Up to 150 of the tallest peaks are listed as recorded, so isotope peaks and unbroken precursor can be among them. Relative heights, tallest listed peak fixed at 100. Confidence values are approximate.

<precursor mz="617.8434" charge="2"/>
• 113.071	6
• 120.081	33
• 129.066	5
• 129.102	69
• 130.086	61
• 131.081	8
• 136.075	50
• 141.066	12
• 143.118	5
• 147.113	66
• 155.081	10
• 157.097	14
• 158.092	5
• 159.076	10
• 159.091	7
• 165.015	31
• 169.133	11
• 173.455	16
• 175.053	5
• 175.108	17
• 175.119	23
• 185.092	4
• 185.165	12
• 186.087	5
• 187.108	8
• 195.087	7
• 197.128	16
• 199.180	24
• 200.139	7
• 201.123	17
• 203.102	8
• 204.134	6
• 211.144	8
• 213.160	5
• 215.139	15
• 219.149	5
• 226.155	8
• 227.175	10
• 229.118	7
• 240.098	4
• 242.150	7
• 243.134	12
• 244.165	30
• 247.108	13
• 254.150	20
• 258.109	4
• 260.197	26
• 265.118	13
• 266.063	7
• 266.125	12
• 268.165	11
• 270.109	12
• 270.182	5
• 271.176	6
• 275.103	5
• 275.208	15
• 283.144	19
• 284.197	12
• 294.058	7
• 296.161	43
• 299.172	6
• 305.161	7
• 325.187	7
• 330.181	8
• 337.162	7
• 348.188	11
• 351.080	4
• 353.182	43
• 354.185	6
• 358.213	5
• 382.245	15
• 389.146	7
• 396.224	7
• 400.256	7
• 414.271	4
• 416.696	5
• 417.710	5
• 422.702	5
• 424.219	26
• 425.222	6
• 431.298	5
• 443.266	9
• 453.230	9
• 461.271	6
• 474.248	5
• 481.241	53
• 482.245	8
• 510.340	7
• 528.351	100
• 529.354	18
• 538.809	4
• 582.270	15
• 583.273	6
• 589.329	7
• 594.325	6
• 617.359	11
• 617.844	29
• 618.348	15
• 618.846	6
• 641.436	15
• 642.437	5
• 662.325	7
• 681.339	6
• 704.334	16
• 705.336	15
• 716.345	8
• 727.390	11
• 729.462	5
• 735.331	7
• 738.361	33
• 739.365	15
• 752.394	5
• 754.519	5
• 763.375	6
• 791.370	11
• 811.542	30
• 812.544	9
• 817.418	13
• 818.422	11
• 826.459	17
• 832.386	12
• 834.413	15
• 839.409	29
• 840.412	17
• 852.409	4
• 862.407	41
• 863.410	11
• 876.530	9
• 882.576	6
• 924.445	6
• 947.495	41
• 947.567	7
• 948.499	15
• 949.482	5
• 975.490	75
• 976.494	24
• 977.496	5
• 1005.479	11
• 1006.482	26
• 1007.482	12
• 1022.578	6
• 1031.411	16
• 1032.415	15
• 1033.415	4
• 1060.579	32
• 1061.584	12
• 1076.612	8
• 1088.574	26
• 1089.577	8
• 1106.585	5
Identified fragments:
mz,ion
120.08,imm. F
129.10,y1-18
130.09,y1-17
131.08,a2
141.07,b2-18
147.11,y1
159.08,b2
260.20,y2
270.11,b3-18
422.70,b8-18^2+
538.81,y9^2+
589.33,y10^2+
617.84,precursor^2+
618.35,precursor^2+ 13C
618.85,precursor^2+ 13C2
662.33,b6
729.46,y6
763.38,a7
791.37,b7
834.41,a8
862.41,b8
863.41,b8 13C
876.53,y7
947.50,a9
947.57,y8
948.50,a9 13C
975.49,b9
976.49,b9 13C
977.50,b9 13C2
1060.58,a10
1061.58,a10 13C
1076.61,y9
1088.57,b10
1089.58,b10 13C
Match: GTEAFREALLK
Confidence in the match: 0.99
Alternative assignments: none found
PTMs: none; Theoretical neutral mass: 1233.6717 Da; Cleavages seen: 10 of 10; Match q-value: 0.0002; Observed mass: 1233.672 Da; Residues whose order the peaks leave open: none

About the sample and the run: This one is from Fusobacterium nucleatum subsp. nucleatum ATCC 23726. Conditions of this sample: strain: ATCC 23726; material: cells; genome: NZ_CP028109.1. Digestion: trypsin. Mass spectrometer: Orbitrap Fusion. Fragmentation method: HCD.